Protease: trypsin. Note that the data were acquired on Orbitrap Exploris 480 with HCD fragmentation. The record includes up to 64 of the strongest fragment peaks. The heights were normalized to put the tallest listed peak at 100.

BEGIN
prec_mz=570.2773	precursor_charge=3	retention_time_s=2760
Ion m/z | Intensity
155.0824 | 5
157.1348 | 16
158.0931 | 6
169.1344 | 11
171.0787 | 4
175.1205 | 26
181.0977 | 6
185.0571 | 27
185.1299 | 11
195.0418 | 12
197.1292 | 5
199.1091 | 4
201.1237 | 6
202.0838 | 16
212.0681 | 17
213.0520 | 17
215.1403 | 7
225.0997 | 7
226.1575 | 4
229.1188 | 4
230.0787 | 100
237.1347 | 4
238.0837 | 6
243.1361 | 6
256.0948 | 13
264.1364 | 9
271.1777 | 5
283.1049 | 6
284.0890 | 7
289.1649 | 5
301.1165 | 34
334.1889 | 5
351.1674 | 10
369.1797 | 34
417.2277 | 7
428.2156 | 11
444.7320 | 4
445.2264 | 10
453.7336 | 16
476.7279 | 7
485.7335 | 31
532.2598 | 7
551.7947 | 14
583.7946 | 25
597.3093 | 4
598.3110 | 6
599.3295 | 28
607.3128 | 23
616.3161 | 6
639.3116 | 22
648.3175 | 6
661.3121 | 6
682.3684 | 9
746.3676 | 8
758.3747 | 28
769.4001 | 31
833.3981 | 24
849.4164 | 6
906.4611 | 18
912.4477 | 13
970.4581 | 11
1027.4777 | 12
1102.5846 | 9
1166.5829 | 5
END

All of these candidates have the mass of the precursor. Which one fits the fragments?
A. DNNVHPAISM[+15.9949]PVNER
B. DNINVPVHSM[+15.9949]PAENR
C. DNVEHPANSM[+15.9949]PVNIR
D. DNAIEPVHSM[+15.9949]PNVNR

The peptide is DNAIEPVHSM[+15.9949]PNVNR (D). Matched b and y ion counts: 2 for A, 4 for B, 2 for C and 12 for D.

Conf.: 99%
Matched peaks: 157.1348 is int AI-CO, 158.0931 is y1-NH3, 169.1344 is int PV-CO, 175.1205 is y1, 185.1299 is int AI, 197.1292 is int PV, 202.0838 is a2, 212.0681 is b2-H2O, 213.0520 is b2-NH3, 215.1403 is int IE-CO, 225.0997 is int HS, 230.0787 is b2, 237.1347 is int VH, 243.1361 is int IE, 283.1049 is b3-H2O, 284.0890 is b3-NH3, 289.1649 is y2, 301.1165 is b3, 334.1889 is int PVH, 428.2156 is int NAIE, 453.7336 is y8-CH4SO 2+, 476.7279 is y8-H2O 2+, 485.7335 is y8 2+, 551.7947 is y10-CH4SO 2+, 583.7946 is y10 2+, 599.3295 is y5, 616.3161 is y11-CH4SO 2+, 639.3116 is y11-H2O 2+, 648.3175 is y11 2+, 682.3684 is y6-CH4SO, 746.3676 is y6, 769.4001 is y7-CH4SO, 833.3981 is y7, 906.4611 is y8-CH4SO, 970.4581 is y8, 1102.5846 is y10-CH4SO, 1166.5829 is y10